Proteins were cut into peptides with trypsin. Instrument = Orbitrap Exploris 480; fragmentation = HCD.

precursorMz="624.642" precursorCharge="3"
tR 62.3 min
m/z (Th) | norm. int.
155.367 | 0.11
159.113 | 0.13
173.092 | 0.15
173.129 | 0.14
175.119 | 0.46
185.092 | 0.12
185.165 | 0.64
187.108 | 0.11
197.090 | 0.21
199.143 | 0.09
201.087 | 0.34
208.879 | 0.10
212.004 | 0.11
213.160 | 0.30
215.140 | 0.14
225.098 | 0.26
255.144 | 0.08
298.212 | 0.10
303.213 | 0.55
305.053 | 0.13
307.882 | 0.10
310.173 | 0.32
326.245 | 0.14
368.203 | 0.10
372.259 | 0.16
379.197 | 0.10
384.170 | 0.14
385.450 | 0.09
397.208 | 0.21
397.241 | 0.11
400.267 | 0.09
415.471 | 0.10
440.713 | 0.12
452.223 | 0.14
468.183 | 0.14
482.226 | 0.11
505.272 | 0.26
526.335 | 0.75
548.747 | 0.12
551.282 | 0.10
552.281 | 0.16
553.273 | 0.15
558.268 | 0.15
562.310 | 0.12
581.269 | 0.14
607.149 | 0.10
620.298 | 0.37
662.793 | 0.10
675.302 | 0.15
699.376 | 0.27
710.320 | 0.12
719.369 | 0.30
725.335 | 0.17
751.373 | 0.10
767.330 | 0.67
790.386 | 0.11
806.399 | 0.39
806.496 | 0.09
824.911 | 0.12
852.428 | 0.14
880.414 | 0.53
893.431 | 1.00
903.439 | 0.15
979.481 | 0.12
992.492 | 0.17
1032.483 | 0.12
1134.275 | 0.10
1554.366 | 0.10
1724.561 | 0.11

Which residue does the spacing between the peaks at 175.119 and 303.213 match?
Between the peaks lies a gap of 128.094, matching lysine (K), for which the residue mass is 128.095.

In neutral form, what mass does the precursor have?
The neutral mass is 1870.904 Da, from (m/z − 1.00728) × 3.

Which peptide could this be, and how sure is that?
SHNELEGLVSSVDSDKR - confident, 99%

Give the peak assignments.
175.119  y1
303.213  y2
505.272  y4
620.298  y5
719.369  y6
806.399  y7
893.431  y8
992.492  y9
225.098  b2
468.183  b4
581.269  b5
767.330  b7
384.170  b7++
880.414  b8
440.713  b8++
979.481  b9
553.273  a5
159.113  int(VS-CO)
185.165  int(LV-CO)
187.108  int(VS)
213.160  int(LV)

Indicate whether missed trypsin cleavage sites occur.
The missed-cleavage count is 1, with no cut after K16.

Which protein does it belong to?
Non-muscle myosin II heavy chain (Q8SWQ7, Doryteuthis pealeii), residues 1510 to 1526.